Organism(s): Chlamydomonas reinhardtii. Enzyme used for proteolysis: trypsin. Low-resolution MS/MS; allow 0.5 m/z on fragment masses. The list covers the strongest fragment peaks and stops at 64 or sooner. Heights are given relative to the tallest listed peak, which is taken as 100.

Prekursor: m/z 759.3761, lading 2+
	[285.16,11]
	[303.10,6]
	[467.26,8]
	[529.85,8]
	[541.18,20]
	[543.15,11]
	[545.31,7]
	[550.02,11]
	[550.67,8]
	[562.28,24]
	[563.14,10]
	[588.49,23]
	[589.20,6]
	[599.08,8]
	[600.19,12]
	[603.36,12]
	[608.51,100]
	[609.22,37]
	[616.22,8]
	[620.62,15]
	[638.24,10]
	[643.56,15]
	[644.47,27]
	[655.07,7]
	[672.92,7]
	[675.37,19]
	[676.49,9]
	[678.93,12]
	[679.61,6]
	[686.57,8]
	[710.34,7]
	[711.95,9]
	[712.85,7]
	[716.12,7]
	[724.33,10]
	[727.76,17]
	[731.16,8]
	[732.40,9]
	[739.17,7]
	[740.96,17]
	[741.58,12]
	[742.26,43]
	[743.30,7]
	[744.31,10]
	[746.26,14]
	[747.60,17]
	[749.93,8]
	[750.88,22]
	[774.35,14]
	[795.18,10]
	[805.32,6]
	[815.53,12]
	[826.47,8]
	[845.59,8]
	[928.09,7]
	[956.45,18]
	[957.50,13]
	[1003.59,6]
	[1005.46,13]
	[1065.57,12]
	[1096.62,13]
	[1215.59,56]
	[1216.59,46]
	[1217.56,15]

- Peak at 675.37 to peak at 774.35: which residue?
  With a residue mass of 99.07, valine (V) matches the gap of 98.98.

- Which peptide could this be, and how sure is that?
  SGSAPDTQVISDNVK (99%)

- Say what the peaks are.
  562.28 [y5]; 675.37 [y6]; 774.35 [y7]; 1003.59 [y9]; 1215.59 [y11]; 608.51 [y11(2+)]; 303.10 [b4]; 616.22 [b7]; 744.31 [b8]; 956.45 [b10]; 545.31 [y5-17]; 285.16 [b4-18]; 563.14 [y5+i]; 676.49 [y6+i]; 957.50 [b10+i]; 1216.59 [y11+i]